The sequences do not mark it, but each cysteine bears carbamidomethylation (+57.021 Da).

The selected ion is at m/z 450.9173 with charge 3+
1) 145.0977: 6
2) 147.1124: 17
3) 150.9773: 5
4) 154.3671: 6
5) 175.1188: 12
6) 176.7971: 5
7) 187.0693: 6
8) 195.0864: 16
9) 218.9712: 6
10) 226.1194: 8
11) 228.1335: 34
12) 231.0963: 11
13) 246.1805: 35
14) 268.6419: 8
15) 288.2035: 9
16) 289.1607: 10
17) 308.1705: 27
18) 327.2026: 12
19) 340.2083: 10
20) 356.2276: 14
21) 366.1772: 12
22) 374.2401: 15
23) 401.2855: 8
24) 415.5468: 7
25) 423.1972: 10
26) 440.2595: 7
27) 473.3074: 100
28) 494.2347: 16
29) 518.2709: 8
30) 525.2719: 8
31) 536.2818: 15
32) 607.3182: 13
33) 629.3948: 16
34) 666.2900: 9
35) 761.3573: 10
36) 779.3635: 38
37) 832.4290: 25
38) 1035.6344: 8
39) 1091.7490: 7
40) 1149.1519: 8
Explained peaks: 147.11 [y_1]; 246.18 [y_2]; 374.24 [y_3]; 473.31 [y_4]; 629.39 [y_6]; 308.17 [b_3]; 536.28 [b_5]; 268.64 [b_5++]; 607.32 [b_6]; 779.36 [b_8]; 356.23 [y_3-H2O]; 518.27 [b_5-H2O]; 761.36 [b_8-H2O]; 187.07 [DA internal]; 195.09 [GH internal]; 228.13 [VQ internal]; 327.20 [VVQ internal]; 366.18 [HID internal]; 423.20 [GHID internal]
Rank 1: LGHIDADGVVQVK
Match confidence: 0.99
Molecular formula: C59H99N17O19 | Calculated mass: 1349.7303 Da | Share of listed intensity explained: 68% | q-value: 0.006 | Observed mass: 1349.730 Da

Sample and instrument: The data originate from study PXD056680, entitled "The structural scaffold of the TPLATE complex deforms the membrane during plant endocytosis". Derived from Arabidopsis thaliana. Cleavage enzyme: trypsin. The technique used to fragment the peptides was HCD.